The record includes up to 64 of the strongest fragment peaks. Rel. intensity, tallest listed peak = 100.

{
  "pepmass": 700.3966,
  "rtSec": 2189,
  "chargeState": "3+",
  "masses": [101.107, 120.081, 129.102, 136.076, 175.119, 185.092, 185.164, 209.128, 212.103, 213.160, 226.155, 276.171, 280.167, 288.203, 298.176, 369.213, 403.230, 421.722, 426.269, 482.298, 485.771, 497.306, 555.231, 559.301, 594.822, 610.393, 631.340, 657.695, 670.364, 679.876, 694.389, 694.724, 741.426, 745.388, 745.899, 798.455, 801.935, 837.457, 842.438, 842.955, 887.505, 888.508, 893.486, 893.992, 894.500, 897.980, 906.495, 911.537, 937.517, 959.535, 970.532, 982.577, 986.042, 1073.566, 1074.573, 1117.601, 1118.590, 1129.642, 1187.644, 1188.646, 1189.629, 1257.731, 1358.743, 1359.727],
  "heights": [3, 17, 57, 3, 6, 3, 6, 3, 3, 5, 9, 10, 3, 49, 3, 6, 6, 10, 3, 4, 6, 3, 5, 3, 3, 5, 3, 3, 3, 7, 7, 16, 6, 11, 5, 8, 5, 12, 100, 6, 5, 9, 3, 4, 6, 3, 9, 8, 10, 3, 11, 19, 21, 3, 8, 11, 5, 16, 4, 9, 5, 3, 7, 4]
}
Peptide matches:
1. KPSIALMGLAFKPNIDDLR: 99%
Chemical formula: C95H159N25O26S
Error: +3.4 ppm
Share of listed intensity explained: 77%
Cleavages seen: 17 of 18
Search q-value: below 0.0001
Precursor neutral mass: 2098.168 Da
Assignments: 175.119 y(1), 288.203 y(2), 403.230 y(3), 631.340 y(5), 745.388 y(6), 842.438 y(7), 421.722 y(7)++, 970.532 y(8), 485.771 y(8)++, 1117.601 y(9), 559.301 y(9)++, 1188.646 y(10), 594.822 y(10)++, 1358.743 y(12), 679.876 y(12)++, 801.935 y(14)++, 837.457 y(15)++, 893.992 y(16)++, 937.517 y(17)++, 986.042 y(18)++, 657.695 y(18)+++, 226.155 b(2), 426.269 b(4), 497.306 b(5), 610.393 b(6), 741.426 b(7), 798.455 b(8), 911.537 b(9), 982.577 b(10), 1129.642 b(11), 1257.731 b(12), 906.495 b(17)++, 209.128 b(2)-NH3, 897.980 b(17)-NH3++, 101.107 a(1), 694.389 prec-H2O+++, 694.724 prec-NH3+++, 185.092 int. PS, 212.103 int. PN, 276.171 int. FK, 280.167 int. PSI-H2O, 298.176 int. PSI, 369.213 int. PSIA, 482.298 int. PSIAL, 120.081 imm(F), 894.500 y(16)++ M+1

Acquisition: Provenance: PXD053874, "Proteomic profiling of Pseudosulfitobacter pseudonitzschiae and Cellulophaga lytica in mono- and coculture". The study covers Cellulophaga lytica and Pseudosulfitobacter pseudonitzschiae. Experimental condition: material: cells from agar colonies; medium: RMAR agar (1.2% agar). Digestion: trypsin. Acquisition: HCD on Orbitrap Exploris 480.